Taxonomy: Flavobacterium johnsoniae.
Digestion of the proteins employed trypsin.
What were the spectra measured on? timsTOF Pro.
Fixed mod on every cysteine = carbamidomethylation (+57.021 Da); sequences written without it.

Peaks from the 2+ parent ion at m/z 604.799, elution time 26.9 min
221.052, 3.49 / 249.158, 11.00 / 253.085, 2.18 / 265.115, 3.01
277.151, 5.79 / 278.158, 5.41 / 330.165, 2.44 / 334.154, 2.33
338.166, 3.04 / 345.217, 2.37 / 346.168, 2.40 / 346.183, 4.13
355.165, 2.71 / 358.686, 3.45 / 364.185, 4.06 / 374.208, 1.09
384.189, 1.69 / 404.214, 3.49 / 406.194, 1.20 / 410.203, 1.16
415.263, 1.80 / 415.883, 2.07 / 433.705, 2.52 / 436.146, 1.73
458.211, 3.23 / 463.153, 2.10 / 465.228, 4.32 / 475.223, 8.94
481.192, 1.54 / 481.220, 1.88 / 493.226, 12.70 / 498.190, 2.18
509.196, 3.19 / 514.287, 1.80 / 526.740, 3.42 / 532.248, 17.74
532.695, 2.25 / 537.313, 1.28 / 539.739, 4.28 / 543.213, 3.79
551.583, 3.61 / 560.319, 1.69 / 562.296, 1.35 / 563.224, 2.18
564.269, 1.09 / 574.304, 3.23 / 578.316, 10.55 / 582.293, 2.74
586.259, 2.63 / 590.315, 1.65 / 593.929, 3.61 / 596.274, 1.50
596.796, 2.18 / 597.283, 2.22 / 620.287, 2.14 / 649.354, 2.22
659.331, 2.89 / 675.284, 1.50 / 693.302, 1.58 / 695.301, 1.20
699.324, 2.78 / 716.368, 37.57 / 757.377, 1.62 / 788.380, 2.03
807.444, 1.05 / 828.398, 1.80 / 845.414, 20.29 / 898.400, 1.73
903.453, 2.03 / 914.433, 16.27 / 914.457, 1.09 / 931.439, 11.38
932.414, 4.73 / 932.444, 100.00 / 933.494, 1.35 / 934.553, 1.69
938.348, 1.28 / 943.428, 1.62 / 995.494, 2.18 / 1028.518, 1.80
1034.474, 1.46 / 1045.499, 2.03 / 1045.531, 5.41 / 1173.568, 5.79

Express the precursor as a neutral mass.
The m/z less the proton mass (1.00728), all multiplied by 2, is 1207.583 Da.

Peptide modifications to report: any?
Nope.

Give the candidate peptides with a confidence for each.
YLSEIAENNR
Match probability: 0.99

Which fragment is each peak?
a2: 249.158
b2: 277.151
LSE internal: 330.165
b3-H2O: 346.183
y6(2+): 358.686
b3: 364.185
y8-NH3(2+): 458.211
b4-H2O: 475.223
b4: 493.226
y4: 532.248
y5-NH3: 586.259
b6-H2O: 659.331
y6: 716.368
b7-H2O: 788.380
y7-NH3: 828.398
y7: 845.414
y8-H2O: 914.433
y8: 932.444
y9-NH3: 1028.518
b9: 1034.474
y9: 1045.531

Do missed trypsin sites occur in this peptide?
No missed cleavages.

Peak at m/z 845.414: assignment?
The identity of the m/z 845.414 peak is y7: the last 7 residues (EIAENNR), charge 1+.

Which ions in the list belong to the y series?
y4, y6, y7, y8 and y9.